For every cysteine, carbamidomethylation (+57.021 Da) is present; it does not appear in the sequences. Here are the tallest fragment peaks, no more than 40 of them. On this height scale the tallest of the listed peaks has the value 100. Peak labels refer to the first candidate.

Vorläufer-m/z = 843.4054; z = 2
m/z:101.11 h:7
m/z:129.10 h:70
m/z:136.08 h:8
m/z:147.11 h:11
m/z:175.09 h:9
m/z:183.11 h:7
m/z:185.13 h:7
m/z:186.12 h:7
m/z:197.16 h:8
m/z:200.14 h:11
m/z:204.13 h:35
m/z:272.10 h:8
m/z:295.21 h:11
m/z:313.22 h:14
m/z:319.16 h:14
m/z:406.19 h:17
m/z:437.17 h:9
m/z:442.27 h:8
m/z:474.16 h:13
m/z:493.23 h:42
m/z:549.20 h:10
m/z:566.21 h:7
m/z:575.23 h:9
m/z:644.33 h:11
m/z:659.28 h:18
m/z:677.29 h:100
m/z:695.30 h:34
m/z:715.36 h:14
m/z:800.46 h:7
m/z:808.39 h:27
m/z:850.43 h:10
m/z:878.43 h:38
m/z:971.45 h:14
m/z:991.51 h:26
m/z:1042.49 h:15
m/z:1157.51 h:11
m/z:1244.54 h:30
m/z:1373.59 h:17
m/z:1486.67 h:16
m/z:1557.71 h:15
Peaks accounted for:
m/z 101.11: a_1
m/z 129.10: y_1-H2O
m/z 136.08: immonium Y
m/z 147.11: y_1
m/z 183.11: b_2-NH3
m/z 185.13: internal AL
m/z 186.12: y_2-H2O
m/z 200.14: b_2
m/z 204.13: y_2
m/z 295.21: b_3-H2O
m/z 313.22: b_3
m/z 319.16: y_3
m/z 406.19: y_4
m/z 437.17: internal SDAY
m/z 442.27: b_4
m/z 493.23: y_5
m/z 644.33: b_6
m/z 677.29: y_6-H2O
m/z 695.30: y_6
m/z 715.36: b_7
m/z 808.39: y_7
m/z 850.43: a_8
m/z 878.43: b_8
m/z 971.45: y_8
m/z 991.51: b_9
m/z 1042.49: y_9
m/z 1157.51: y_10
m/z 1244.54: y_11
m/z 1373.59: y_12
m/z 1486.67: y_13
m/z 1557.71: y_14
Rank 1: KALESDAYIW(+15.99)SSDGK
Posterior probability: 0.99
Chemical formula: C74H112N18O27; Mass error: +1.1 ppm

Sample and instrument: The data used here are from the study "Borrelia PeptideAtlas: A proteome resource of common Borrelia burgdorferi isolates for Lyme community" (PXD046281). This one is from Borreliella burgdorferi. Experimental condition: run type: fraction series; strain: B31-5A4; extract: total proteome, high pH reversed-phase fractionation; fraction: fraction 12.